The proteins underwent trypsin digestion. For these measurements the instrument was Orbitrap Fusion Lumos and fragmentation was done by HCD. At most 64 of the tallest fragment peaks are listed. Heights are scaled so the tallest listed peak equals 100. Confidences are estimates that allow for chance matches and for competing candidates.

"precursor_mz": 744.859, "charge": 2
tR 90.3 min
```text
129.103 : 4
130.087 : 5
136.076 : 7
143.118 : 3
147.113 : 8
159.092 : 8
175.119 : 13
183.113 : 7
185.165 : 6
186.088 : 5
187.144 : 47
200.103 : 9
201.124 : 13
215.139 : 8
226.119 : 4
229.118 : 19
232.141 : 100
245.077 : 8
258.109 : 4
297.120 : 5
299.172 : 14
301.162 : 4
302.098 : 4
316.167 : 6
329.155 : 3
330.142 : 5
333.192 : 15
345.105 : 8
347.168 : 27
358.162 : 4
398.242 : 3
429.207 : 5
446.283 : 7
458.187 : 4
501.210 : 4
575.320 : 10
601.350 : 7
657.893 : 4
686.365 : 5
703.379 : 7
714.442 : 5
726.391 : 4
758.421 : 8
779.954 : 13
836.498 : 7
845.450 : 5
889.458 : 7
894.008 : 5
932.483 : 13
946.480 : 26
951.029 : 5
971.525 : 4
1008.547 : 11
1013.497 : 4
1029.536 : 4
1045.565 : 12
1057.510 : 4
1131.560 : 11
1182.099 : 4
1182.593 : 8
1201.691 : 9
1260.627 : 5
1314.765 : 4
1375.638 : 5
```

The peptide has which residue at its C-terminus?
Lysine, written K.

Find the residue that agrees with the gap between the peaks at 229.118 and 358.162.
Between the peaks lies a gap of 129.044, matching glutamate (E), for which the residue mass is 129.043.

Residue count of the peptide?
A total of 12 residues.

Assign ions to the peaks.
m/z 147.113: y1 +K
m/z 333.192: y2 +W
m/z 575.320: y4 +EL
m/z 703.379: y5 +Q
m/z 889.458: y6 +W
m/z 946.480: y7 +G
m/z 1131.560: y9 +GQ
m/z 1375.638: y11 +DE
m/z 229.118: b2 +LD
m/z 358.162: b3 +E
m/z 129.103: y1-18
m/z 130.087: y1-17
m/z 316.167: y2-17
m/z 1057.510: y8-17
m/z 201.124: a2
m/z 302.098: int(DEG)
m/z 501.210: int(GWQE)
m/z 159.092: immonium W

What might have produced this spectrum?
LDEGQGWQELWK
Estimated confidence: 0.99
Alternative assignments: nothing close

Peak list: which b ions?
b2 and b3.

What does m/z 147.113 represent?
The ion y1 gives the peak at m/z 147.113; it corresponds to the last residue (K), charge 1+.